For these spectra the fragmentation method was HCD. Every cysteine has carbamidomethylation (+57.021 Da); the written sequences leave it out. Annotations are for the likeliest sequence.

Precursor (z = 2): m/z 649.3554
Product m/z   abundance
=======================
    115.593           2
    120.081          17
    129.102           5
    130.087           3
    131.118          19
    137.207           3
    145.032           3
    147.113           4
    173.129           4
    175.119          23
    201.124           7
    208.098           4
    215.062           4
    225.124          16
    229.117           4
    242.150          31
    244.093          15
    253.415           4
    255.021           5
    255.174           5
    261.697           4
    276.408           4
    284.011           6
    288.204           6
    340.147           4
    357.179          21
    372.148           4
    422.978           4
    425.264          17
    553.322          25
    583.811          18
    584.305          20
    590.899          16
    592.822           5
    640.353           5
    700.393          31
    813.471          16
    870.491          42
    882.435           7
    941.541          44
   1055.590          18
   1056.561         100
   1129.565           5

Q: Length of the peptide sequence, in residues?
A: 11 amino acid residues.

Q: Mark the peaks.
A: 120.081 = F immonium, 175.119 = y1, 225.124 = b2-NH3, 242.150 = b2, 244.093 = int(QN(deam)), 288.204 = y2, 340.147 = b3-NH3, 357.179 = b3, 425.264 = y3, 553.322 = y4, 584.305 = y10-NH3++, 592.822 = y10++, 640.353 = parent-H2O++, 700.393 = y5, 813.471 = y6, 870.491 = y7, 941.541 = y8, 1056.561 = y9

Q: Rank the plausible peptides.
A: {"IQN(deam)AGLFQHLR": "99%"}

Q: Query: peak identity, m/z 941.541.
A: m/z 941.541 = y8; the last 8 residues (AGLFQHLR), charge 1+.

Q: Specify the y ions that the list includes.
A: y1, y2, y3, y4, y5, y6, y7, y8, y9 and y10.

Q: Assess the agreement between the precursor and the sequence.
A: We calculate m/z 649.3542, so the error is +1.8 ppm.

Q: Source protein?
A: Zinc finger and SCAN domain-containing protein 31 (ZSCAN31, Q96LW9), residues 361 to 371.